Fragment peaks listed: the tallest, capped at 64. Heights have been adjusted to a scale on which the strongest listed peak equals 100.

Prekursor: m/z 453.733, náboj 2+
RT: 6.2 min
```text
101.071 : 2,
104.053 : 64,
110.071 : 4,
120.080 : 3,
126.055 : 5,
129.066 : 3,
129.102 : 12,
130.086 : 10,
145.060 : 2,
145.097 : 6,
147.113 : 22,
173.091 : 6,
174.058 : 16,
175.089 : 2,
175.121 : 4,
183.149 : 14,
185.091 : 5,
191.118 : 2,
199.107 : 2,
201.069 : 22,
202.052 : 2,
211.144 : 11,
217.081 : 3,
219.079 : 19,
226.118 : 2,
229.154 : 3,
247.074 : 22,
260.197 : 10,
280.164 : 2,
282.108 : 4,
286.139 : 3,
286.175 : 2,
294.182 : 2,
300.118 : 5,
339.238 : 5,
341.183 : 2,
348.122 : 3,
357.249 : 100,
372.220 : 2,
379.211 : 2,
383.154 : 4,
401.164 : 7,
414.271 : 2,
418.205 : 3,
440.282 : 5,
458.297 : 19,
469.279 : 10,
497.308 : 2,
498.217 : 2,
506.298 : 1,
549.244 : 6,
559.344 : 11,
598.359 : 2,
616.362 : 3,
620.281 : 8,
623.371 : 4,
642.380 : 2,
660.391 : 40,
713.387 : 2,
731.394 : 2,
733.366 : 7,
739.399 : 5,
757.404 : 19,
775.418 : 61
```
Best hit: MDTTTPLK
Assignment confidence: very high, 99%
Chemical formula: C38H67N9O14S
Monoisotopic mass: 905.4528 Da
Intensity explained: 72%
Cleavages seen: 7 of 7
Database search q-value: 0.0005
Measured neutral mass: 905.451 Da
Residues whose order the peaks leave open: none
Peak identities: 104.053 is imm(M), 129.102 is y1-H2O, 130.086 is y1-NH3, 147.113 is y1, 183.149 is int(PL-CO), 199.107 is int(TP), 211.144 is int(PL), 217.081 is int(DT), 219.079 is a2, 247.074 is b2, 260.197 is y2, 339.238 is y3-H2O, 348.122 is b3, 357.249 is y3, 379.211 is y7-H2O 2+, 440.282 is y4-H2O, 458.297 is y4, 559.344 is y5, 642.380 is y6-H2O, 660.391 is y6, 757.404 is y7-H2O, 775.418 is y7

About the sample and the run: The protease here was trypsin. The spectra were recorded on Orbitrap Fusion Lumos.